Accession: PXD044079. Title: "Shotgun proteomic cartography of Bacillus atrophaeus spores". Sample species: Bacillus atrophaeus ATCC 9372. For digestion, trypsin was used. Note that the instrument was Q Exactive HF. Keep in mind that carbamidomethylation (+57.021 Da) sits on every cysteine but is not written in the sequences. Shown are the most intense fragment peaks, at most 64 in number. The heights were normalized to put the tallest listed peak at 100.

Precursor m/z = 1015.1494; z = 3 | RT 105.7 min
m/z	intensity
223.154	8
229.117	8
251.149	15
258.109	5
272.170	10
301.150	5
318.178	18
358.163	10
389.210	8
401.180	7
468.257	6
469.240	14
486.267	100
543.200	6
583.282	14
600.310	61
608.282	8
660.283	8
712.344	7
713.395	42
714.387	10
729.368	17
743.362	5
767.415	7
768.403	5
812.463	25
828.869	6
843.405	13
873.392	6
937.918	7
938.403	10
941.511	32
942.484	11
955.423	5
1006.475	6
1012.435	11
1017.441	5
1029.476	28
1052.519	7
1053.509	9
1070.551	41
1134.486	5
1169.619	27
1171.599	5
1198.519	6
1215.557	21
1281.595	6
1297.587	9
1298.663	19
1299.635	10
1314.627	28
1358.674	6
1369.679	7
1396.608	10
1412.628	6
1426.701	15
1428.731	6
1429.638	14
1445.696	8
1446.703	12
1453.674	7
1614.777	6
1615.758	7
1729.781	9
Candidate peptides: {"KMQNNINGEWVDSTGAEVEEVINPANGK": 0.99}
PTMs: none
Precursor mass error: -2.9 ppm
Cleavages seen: 18 of 27
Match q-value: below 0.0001
From protein: Malonate-semialdehyde dehydrogenase (iolA, A0ABN3Z6U2)
Protein's organism: Bacillus atrophaeus
Neutral mass: 3042.426 Da
Peak identities: 486.267 [y5+], 600.310 [y6+], 713.395 [y7+], 1070.551 [y10+], 941.511 [y9+], 1029.476 [b9+], 1314.627 [b11+], 1169.619 [y11+], 812.463 [y8+], 1215.557 [b10+], 1298.663 [y12+], 318.178 [y3+], 729.368 [b6+], 1426.701 [y14+], 469.240 [y5-NH3+], 1429.638 [b12+], 583.282 [y6-NH3+], 843.405 [b7+], 1012.435 [b9-NH3+], 358.163 [internal-EVE], 1297.587 [b11-NH3+], 1053.509 [y10-NH3+], 608.282 [b10++], 389.210 [y4+], 229.117 [internal-EV], 1052.519 [y10-H2O+], 937.918 [b17++], 712.344 [b6-NH3+], 1369.679 [y13+], 401.180 [internal-WVD], 873.392 [b16++], 1198.519 [b10-NH3+], 828.869 [b15-H2O++], 1614.777 [y16+], 1412.628 [b12-NH3+], 258.109 [internal-GAE], 301.150 [y3-NH3+]